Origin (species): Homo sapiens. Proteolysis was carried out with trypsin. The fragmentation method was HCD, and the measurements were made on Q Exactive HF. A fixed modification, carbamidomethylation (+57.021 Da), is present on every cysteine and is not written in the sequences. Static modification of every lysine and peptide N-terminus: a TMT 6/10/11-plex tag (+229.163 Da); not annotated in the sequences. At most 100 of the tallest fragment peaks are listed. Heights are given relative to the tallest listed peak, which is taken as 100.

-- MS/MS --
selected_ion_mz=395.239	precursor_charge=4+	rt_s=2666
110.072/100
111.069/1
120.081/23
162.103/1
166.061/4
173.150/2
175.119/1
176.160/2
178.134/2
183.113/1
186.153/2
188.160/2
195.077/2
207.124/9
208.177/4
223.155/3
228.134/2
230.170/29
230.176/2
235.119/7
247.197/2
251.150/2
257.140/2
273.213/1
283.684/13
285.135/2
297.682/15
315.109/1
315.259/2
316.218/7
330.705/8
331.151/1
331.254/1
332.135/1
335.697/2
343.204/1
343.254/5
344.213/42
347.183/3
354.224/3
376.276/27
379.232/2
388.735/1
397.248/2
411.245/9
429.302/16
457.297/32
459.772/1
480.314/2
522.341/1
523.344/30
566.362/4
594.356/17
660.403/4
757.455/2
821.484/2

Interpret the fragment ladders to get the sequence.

The neutral mass calculated from the precursor m/z 395.239 and charge 4+ is 1576.927 Da.

Starting from water plus a proton (19.018), the y series reads from the C-terminus:
y1 376.276: +357.258 = K(+229.16)
y2 523.344: +147.068 = F
y3 660.403: +137.059 = H
y4 757.455: +97.052 = P
From the last y ion to the intact peptide (MH+): 820.48 = a gap (residues unknown)

The b series is read from the N-terminus and starts from a proton (1.007):
b1 344.213: +343.206 = N with the terminal +229.16
b2 457.297: +113.084 = L/I
b3 594.356: +137.059 = H
b5 821.484: +227.128 = possibly A + R, or L/I + N, or Q + V (order not shown)

So far the sequence reads NLH[227.128]PHFK, with masses in place of the unread parts. L is written for L/I.

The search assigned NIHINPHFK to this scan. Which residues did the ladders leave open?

IN weighs 227.127, for the gap of 227.128.
The peptide's calculated mass is 1576.924 Da.

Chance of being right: 99%
Matched peaks:
mz,ion
110.072,imm H
120.081,imm F
207.124,internal PH-CO
223.155,internal IH-CO
228.134,internal IN
230.170,cleaved tag
235.119,internal PH
251.150,internal IH
257.140,internal HF-CO
285.135,internal HF
297.682,b3++
316.218,a1
330.705,y3++
344.213,b1
354.224,b4++
376.276,y1
379.232,y4++
411.245,b5++
429.302,a2
457.297,b2
459.772,b6++
523.344,y2
566.362,a3
594.356,b3
660.403,y3
757.455,y4
821.484,b5